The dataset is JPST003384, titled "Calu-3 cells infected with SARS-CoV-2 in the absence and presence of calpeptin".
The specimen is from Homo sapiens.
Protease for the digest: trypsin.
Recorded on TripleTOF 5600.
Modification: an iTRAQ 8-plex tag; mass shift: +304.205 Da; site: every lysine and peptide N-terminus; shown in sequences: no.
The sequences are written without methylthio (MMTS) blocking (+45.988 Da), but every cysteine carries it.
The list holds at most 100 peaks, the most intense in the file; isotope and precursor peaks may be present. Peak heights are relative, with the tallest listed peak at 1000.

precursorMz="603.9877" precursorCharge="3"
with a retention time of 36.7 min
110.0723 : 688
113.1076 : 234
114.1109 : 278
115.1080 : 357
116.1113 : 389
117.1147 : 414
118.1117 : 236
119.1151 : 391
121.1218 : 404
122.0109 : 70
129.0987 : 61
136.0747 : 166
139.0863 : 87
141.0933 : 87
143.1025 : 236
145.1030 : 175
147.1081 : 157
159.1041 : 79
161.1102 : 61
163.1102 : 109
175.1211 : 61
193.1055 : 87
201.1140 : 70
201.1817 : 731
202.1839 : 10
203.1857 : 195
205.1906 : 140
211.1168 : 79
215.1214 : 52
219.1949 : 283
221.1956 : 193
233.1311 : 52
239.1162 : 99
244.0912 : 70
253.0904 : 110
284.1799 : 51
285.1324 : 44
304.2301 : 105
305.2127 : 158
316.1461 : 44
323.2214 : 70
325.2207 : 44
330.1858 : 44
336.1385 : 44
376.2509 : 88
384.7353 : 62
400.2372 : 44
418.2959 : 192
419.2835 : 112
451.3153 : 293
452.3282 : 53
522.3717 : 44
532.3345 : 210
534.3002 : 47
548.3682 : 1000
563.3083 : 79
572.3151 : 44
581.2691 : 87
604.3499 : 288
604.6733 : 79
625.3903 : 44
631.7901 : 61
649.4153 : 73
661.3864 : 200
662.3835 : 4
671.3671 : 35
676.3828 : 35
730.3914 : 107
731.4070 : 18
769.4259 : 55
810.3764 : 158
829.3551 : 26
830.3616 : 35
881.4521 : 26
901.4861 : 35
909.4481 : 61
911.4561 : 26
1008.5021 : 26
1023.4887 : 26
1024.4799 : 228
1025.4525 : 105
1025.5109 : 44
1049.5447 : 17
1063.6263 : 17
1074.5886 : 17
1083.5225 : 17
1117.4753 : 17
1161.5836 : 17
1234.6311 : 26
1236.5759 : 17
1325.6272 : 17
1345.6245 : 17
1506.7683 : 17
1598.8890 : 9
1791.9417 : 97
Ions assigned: 451.32 -> y1; 548.37 -> y2; 649.42 -> y3; 901.49 -> y5; 418.30 -> b1; 532.33 -> b2; 661.39 -> b3; 810.38 -> b4; 909.45 -> b5; 1024.48 -> b6; 581.27 -> b7++; 631.79 -> b8++; 384.74 -> y4-H2O++; 881.45 -> a5; 110.07 -> imm H; 305.21 -> whole tag; 113.11 -> reporter ion; 114.11 -> reporter ion; 115.11 -> reporter ion; 116.11 -> reporter ion; 117.11 -> reporter ion; 118.11 -> reporter ion; 119.12 -> reporter ion; 121.12 -> reporter ion; 662.38 -> b3 13C
Suggested sequence: LNECVDHTPK
Confidence: 0.99
PTMs: only the fixed ones
Formula: C63[13C]14H128N20[15N]2O23S2
Monoisotopic mass: 1808.9374 Da
Backbone bonds with an ion: 9 of 9
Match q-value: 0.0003
From protein: Glutathione S-transferase omega-1 (GSTO1, P78417)
Organism: Homo sapiens
Precursor neutral mass: 1808.941 Da
Order taken from the database: none